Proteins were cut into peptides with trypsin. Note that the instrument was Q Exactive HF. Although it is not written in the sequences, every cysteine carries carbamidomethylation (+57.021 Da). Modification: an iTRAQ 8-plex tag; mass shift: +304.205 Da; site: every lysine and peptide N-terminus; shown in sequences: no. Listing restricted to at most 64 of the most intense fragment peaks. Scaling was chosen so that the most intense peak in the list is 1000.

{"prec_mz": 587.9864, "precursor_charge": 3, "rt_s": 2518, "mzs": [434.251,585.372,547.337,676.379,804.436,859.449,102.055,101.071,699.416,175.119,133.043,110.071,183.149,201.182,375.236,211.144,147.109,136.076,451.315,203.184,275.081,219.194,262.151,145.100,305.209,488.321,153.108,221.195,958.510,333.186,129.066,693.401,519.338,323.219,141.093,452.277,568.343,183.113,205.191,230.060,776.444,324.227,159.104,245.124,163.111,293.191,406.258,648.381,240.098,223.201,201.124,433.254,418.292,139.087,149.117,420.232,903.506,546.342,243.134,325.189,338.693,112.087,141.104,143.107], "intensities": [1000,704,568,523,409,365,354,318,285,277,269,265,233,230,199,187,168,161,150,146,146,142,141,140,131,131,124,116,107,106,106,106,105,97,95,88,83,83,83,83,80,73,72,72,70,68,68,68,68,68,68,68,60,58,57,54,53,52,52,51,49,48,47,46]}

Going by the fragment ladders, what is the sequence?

The precursor has m/z 587.9864 and charge 3+, which gives a neutral mass of 1760.937 Da.

Reading the y ions from the C-terminus, with water plus a proton (19.018) as the start:
y1 175.119: +156.101 = R
y2 262.151: +87.032 = S
y3 375.236: +113.085 = L/I
y4 488.321: +113.085 = L/I
y5 585.372: +97.051 = P
y6 699.416: +114.044 = N
y7 859.449: +160.033 = C(+57.02)
y8 958.510: +99.061 = V
Going from the last y ion to the whole peptide (MH+): 803.43 = residues not identified by this step

b fragments, read from the N-terminus, starting with one proton (1.007):
b1 434.251: +433.244 = E with the terminal +304.21
b2 547.337: +113.086 = L/I
b3 676.379: +129.042 = E
b4 804.436: +128.057 = Q
b5 903.506: +99.070 = V

The matching sequence is ELEQVCNPIISR, which has a calculated mass of 1760.940 Da. Note that the steps do not separate L from I.

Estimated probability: 0.99
Fragment assignments: 101.071 -> imm. Q, 102.055 -> imm. E, 112.087 -> imm. R-NH3, 133.043 -> imm. C(cam), 175.119 -> y1, 183.113 -> internal-IS-H2O, 183.149 -> internal-PI-CO, 201.124 -> internal-IS, 211.144 -> internal-PI, 243.134 -> internal-LE, 245.124 -> y2-NH3, 262.151 -> y2, 275.081 -> internal-CN, 293.191 -> y5 2+, 324.227 -> internal-PII, 325.189 -> internal-NPI, 375.236 -> y3, 406.258 -> a1, 434.251 -> b1, 488.321 -> y4, 519.338 -> a2, 547.337 -> b2, 568.343 -> y5-NH3, 585.372 -> y5, 648.381 -> a3, 676.379 -> b3, 699.416 -> y6, 776.444 -> a4, 804.436 -> b4, 859.449 -> y7, 903.506 -> b5, 958.510 -> y8